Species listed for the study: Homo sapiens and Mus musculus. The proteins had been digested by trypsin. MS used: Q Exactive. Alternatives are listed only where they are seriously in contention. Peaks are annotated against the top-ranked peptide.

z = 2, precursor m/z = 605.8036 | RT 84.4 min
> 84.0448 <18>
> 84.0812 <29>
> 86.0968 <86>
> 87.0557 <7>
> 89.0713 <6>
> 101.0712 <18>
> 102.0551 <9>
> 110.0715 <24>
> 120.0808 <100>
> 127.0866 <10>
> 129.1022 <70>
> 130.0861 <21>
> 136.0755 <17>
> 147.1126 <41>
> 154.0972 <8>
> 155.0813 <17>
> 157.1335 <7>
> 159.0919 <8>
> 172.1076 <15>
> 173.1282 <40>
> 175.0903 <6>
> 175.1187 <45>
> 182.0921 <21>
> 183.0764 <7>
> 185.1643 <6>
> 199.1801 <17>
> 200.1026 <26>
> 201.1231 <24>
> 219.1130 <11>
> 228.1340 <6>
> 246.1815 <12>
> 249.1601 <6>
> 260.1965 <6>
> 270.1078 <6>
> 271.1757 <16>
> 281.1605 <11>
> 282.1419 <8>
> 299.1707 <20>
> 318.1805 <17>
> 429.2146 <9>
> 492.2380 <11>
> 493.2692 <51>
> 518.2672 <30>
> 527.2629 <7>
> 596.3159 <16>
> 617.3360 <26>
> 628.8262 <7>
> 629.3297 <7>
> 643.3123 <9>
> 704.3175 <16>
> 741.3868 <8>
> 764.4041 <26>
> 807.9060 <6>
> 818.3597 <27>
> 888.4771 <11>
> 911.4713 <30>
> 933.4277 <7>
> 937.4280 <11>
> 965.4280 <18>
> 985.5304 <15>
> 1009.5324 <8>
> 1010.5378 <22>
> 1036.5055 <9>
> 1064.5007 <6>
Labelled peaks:
120.0808  F immonium
129.1022  y_1-18
147.1126  y_1
84.0812  K-17 immonium
818.3597  b_7
130.0861  y_1-17
965.4280  b_8
704.3175  b_6
246.1815  y_2
937.4280  a_8
492.2380  b_4
1036.5055  a_9
87.0557  N immonium
1064.5007  b_9
Matches:
- RGMFPDNFVK [0.99]
Mods: none; Chemical formula: C55H83N15O14S; Calculated mass: 1209.5965 Da; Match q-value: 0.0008